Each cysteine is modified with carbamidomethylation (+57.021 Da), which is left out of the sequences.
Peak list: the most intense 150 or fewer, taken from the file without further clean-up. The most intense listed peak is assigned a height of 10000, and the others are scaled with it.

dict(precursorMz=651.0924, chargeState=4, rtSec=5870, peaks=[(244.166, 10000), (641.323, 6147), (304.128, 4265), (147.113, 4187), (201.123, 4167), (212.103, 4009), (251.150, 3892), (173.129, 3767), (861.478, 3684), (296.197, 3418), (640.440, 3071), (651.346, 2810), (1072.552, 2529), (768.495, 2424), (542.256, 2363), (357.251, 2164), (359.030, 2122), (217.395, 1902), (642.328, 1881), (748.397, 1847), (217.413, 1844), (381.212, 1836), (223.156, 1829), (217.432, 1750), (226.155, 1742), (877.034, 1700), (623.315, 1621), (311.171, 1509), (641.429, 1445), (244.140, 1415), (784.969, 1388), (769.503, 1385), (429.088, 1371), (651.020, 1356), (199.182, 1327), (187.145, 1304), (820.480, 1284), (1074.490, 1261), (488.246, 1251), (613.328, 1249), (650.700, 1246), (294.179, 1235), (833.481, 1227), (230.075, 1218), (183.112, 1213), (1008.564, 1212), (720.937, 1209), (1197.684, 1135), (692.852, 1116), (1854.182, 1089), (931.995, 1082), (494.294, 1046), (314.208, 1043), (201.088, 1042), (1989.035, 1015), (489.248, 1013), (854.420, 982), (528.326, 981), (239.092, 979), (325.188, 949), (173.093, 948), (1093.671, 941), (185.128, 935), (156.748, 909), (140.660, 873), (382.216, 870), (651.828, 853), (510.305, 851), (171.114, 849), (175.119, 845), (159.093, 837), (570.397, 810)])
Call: DSKPNVVNDNIFHIQWSLISFK (prob. 90%)
Modified residues: none
Elemental formula: C120H181N31O34
Error: +0.7 ppm
Explained intensity: 17%
Backbone bonds with an ion: 6 of 21
Source protein: Fraser extracellular matrix complex subunit 1 (FRAS1, F1N740)
Residues: 2535-2556
Neutral mass: 2600.340 Da
Order not shown by the fragments: D1-N5, V7-L18
Peaks accounted for:
ion	m/z
y1+	147.113
y2+	294.179
y3+	381.212
y4+	494.294
b5+	542.256
b6+	641.323
b6-H2O+	623.315
a6+	613.328
imm W	159.093
y3+ M+1	382.216
b6+ M+1	642.328

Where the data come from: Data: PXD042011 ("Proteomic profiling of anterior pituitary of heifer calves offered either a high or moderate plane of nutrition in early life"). Sampled organism(s): Bos taurus. Frozen pituitary tissue was bead-homogenised and the protein extracted, then digested with the PreOmics iST kit. Label-free LC-MS/MS used an M-Class UPLC coupled to a Q Exactive HF-X in random order. Proteins were quantified with MaxQuant. Experimental condition: material: anterior pituitary; time: 21 weeks of age. The digesting enzyme was trypsin. The fragments were produced by HCD.